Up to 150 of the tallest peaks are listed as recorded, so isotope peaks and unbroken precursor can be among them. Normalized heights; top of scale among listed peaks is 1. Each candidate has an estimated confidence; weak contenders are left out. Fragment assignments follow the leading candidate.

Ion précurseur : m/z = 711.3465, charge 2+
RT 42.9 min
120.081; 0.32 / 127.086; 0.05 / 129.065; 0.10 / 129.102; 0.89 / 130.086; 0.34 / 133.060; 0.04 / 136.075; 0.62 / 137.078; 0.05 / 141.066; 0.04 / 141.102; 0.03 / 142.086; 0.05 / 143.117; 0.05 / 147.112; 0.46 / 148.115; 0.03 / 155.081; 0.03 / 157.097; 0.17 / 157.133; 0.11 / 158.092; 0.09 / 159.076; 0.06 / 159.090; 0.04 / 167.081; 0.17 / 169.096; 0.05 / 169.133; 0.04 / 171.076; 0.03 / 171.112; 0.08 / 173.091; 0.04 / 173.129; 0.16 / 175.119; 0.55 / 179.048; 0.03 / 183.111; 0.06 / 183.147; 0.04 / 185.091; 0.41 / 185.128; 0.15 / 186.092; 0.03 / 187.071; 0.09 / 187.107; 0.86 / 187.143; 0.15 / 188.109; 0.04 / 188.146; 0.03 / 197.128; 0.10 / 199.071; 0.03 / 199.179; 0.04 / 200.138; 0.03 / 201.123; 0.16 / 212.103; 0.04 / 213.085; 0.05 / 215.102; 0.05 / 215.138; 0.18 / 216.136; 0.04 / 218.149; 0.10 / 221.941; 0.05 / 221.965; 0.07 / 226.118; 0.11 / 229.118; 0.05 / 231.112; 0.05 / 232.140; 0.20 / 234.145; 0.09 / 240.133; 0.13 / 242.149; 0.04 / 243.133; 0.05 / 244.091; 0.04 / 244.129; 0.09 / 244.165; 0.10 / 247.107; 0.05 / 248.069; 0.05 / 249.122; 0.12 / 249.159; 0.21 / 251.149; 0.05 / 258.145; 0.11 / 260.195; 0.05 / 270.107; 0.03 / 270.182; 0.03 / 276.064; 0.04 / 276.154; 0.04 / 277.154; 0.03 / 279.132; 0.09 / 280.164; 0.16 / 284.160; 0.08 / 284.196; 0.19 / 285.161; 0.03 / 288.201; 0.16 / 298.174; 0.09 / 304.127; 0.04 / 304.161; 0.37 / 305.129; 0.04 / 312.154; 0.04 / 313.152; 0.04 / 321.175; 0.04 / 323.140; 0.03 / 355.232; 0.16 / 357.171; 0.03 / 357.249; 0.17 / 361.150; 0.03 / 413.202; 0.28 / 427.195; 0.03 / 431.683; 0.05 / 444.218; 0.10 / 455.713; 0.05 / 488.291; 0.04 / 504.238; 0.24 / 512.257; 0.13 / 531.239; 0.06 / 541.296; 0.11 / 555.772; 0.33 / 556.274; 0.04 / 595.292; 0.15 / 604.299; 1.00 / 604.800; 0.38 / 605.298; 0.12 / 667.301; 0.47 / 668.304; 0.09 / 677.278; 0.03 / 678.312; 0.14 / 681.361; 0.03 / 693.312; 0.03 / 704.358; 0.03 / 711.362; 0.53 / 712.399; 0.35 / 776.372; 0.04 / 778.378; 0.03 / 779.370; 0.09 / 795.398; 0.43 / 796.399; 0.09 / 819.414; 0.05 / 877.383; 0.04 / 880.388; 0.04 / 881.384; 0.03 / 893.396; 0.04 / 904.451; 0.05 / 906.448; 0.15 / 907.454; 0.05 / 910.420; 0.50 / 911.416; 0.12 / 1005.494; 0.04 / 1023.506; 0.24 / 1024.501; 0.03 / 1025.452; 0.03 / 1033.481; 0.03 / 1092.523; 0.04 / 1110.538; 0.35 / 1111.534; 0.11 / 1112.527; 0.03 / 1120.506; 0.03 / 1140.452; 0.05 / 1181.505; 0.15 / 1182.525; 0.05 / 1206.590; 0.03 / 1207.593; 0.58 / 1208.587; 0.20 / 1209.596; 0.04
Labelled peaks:
y10++: 604.299
a2: 187.107
immonium Y: 136.075
y10: 1207.593
y1: 175.119
y7: 910.420
y5: 667.301
y6: 795.398
internal PS: 185.091
y10++ iso1: 604.800
y2: 304.161
y9: 1110.538
y9++: 555.772
internal PSLD: 413.202
y4: 504.238
y8: 1023.506
y10 iso1: 1208.587
internal PS-CO: 157.097
internal PS-H2O: 167.081
internal SL-CO: 173.129
internal PSL-H2O: 280.164
internal SL: 201.123
y10-H2O++: 595.292
y8++: 512.257
y10++ iso2: 605.298
y7 iso1: 911.416
internal PSLDK: 541.296
y9 iso1: 1111.534
internal VP: 197.128
y5 iso1: 668.304
y6 iso1: 796.399
internal PSL: 298.174
internal DK: 244.129
y1-NH3: 158.092
a3: 284.160
internal SL-H2O: 183.111
b2: 215.102
internal LD: 229.118
immonium Y iso1: 137.078
y7++: 455.713
y7-NH3: 893.396
a2 iso1: 188.109
b3: 312.154
y9++ iso1: 556.274
y8-H2O: 1005.494
y9-H2O: 1092.523
internal VP-CO: 169.133
y10 iso2: 1209.596
a3 iso1: 285.161
y8 iso1: 1024.501
internal PSLDKY: 704.358
y6-NH3: 778.378
internal PS iso1: 186.092
Peptide: DVPSLDKYAEER
Probability: 99%
Also possible: none in contention
Molecular formula: C61H96N16O23 | Error: -3.5 ppm | Share of listed intensity explained: 54% | Backbone bonds with an ion: 9 of 11 | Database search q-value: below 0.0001 | Protein: General transcription factor IIH subunit 4 (Gtf2h4, O70422) | Residues: 145-156 | Organism: Mus musculus | Observed mass: 1420.678 Da

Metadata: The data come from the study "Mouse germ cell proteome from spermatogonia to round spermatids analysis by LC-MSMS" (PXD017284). Species: Mus musculus. Recorded for this sample: material: male germ cells; fraction: fraction 1. Enzymatic digestion was performed using trypsin. The mass spectrometer used was Q Exactive HF, with HCD as the fragmentation method.